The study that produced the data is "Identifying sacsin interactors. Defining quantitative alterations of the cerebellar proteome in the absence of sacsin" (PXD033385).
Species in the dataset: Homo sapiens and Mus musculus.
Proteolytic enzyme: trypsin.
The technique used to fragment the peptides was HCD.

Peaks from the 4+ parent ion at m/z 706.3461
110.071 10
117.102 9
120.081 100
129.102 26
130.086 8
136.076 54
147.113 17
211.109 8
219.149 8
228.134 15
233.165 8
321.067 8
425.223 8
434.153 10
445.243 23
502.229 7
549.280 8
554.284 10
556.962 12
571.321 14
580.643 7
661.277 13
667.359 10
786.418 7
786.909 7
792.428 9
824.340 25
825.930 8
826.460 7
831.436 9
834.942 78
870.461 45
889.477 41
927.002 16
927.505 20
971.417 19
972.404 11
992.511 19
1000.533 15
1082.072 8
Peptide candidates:
- KNTLNPYYNESFSFEVPFEQIQK [low]
Peak annotations:
110.071 10 none
117.102 9 none
120.081 100 F immonium
129.102 26 y1-H2O
130.086 8 y1-NH3
136.076 54 Y immonium
147.113 17 y1
211.109 8 none
219.149 8 none
228.134 15 none
233.165 8 none
321.067 8 none
425.223 8 none
434.153 10 none
445.243 23 y7++
502.229 7 int PFEQ
549.280 8 none
554.284 10 none
556.962 12 none
571.321 14 b5
580.643 7 none
661.277 13 none
667.359 10 none
786.418 7 none
786.909 7 none
792.428 9 y6
824.340 25 none
825.930 8 none
826.460 7 none
831.436 9 b7
834.942 78 none
870.461 45 none
889.477 41 y7
927.002 16 none
927.505 20 none
971.417 19 none
972.404 11 none
992.511 19 none
1000.533 15 none
1082.072 8 none